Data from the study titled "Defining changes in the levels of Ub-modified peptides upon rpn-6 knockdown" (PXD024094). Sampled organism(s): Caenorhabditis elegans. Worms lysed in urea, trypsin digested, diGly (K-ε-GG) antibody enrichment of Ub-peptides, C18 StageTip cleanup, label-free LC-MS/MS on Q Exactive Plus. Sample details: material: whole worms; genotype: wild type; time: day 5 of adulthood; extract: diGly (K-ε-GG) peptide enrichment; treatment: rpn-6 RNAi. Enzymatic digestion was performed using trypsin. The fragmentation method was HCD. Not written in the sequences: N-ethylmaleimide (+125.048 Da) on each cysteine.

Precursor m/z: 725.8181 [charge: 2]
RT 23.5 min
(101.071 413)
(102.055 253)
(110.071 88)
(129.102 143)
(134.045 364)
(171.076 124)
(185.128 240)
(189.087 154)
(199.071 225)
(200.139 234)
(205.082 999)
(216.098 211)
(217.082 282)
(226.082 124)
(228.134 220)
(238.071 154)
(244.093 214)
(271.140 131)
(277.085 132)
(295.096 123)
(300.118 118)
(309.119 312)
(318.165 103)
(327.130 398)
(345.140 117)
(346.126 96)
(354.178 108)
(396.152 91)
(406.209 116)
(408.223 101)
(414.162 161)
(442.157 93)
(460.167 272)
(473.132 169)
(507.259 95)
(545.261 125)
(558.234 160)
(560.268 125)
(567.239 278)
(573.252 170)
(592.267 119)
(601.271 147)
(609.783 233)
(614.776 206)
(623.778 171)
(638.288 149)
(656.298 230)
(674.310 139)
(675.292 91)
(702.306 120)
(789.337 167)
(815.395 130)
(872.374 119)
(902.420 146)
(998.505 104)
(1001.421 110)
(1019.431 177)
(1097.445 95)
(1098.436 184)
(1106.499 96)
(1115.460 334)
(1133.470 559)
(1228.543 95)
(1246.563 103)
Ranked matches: {"ESQSK(+114.04)SEENIAD": "secure, 99%"}
PTMs: a diglycine remnant of ubiquitin on K5
Chemical formula: C56H91N17O28
Theoretical neutral mass: 1449.6219 Da
Mass error: -0.2 ppm
Matched intensity: 65%
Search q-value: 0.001
Species: Caenorhabditis elegans
Order taken from the database: E1-S2, S4-K5, S6-E8
Peak annotations: 134.045 -> y1+, 205.082 -> y2+, 318.165 -> y3+, 1106.499 -> y9+, 217.082 -> b2+, 345.140 -> b3+, 674.310 -> b5+, 1019.431 -> b8+, 1133.470 -> b9+, 567.239 -> b9++, 1246.563 -> b10+, 623.778 -> b10++, 199.071 -> b2-H2O+, 327.130 -> b3-H2O+, 414.162 -> b4-H2O+, 656.298 -> b5-H2O+, 872.374 -> b7-H2O+, 1001.421 -> b8-H2O+, 1115.460 -> b9-H2O+, 558.234 -> b9-H2O++, 1228.543 -> b10-H2O+, 614.776 -> b10-H2O++, 102.055 -> a1+, 189.087 -> a2+, 185.128 -> internal IA, 200.139 -> internal NI-CO, 216.098 -> internal SQ, 226.082 -> internal EN-H2O, 228.134 -> internal NI, 244.093 -> internal EN, 346.126 -> internal SEE, 460.167 -> internal SEEN, 101.071 -> imm Q